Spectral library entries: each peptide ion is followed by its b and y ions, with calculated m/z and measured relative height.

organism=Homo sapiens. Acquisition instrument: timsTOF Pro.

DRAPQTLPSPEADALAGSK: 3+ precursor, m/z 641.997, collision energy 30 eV
431.219 61 y9^2
440.225 80 b4
479.746 89 y10^2
546.325 76 y6
568.284 84 b5
571.788 45 y12^2
661.352 52 y7
669.331 51 b6
732.389 100 y8
782.416 89 b7
1142.569 23 y12

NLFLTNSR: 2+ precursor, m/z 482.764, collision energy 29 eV
228.134 47 b2
262.151 34 y2
375.203 50 b3
376.194 32 y3
477.242 46 y4
590.326 99 y5
737.394 100 y6
850.478 22 y7

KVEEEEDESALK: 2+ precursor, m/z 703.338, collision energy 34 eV
331.234 55 y3
357.213 63 b3
418.266 53 y4
547.309 39 y5
662.336 66 y6
744.341 100 b6
791.378 34 y7
920.421 39 y8
1049.463 46 y9
1146.480 55 b10
1178.506 76 y10
1277.574 38 y11

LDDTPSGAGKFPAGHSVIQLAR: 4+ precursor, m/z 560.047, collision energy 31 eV
344.145 56 b3
487.299 87 y4
574.830 100 y11^2
600.383 21 y5
629.278 42 b6
699.451 50 y6
740.923 99 y14^2
786.483 43 y7
804.952 90 y16^2
980.564 61 y9
1148.653 23 y11

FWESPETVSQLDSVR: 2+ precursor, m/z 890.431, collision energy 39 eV
334.155 23 b2
361.219 25 y3
463.198 100 b3
476.246 48 y4
550.230 82 b4
589.330 18 y5
647.282 17 b5
717.389 24 y6
776.325 27 b6
804.421 43 y7
877.373 18 b7
903.489 49 y8
976.441 8 b8
1004.537 18 y9
1133.580 6 y10
1191.532 20 b10
1230.632 29 y11
1317.664 18 y12
1446.707 19 y13
1605.743 20 b14